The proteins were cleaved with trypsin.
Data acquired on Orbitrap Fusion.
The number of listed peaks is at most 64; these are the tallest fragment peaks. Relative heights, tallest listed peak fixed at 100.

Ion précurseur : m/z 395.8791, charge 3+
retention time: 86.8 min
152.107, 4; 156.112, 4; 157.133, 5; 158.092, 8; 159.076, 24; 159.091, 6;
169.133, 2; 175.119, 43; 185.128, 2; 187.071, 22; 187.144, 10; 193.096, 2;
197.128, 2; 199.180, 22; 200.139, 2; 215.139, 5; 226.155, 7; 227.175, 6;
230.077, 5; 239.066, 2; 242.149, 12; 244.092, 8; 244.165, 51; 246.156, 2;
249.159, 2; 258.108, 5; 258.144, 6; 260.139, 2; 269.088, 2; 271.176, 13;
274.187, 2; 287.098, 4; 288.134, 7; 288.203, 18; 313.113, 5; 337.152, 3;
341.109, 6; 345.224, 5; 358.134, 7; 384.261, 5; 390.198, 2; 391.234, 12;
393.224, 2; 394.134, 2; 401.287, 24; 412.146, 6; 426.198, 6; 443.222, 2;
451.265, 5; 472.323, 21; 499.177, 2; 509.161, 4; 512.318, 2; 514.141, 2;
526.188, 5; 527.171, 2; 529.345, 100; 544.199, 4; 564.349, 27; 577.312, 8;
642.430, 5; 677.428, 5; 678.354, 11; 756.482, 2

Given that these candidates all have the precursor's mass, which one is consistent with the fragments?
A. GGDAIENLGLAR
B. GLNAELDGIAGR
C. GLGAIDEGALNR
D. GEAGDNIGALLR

Option D: GEAGDNIGALLR. Matches (b and y ions) = 4 for A, 1 for B, 1 for C and 9 for D.

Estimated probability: 99%
Peak annotations: 529.35 y5, 175.12 y1, 401.29 y3, 159.08 a2, 187.07 b2, 199.18 internal LL-CO, 472.32 y4, 288.20 y2, 271.18 y2-NH3, 242.15 internal IGA, 244.09 internal AGD, 158.09 y1-NH3, 358.13 internal AGDN, 412.15 b5-H2O, 227.18 internal LL, 642.43 y6, 230.08 internal DN, 258.11 b3, 526.19 b6-H2O, 384.26 y3-NH3, 157.13 internal AL-CO, 287.10 internal GDN, 544.20 b6, 527.17 b6-NH3, 512.32 y5-NH3, 185.13 internal AL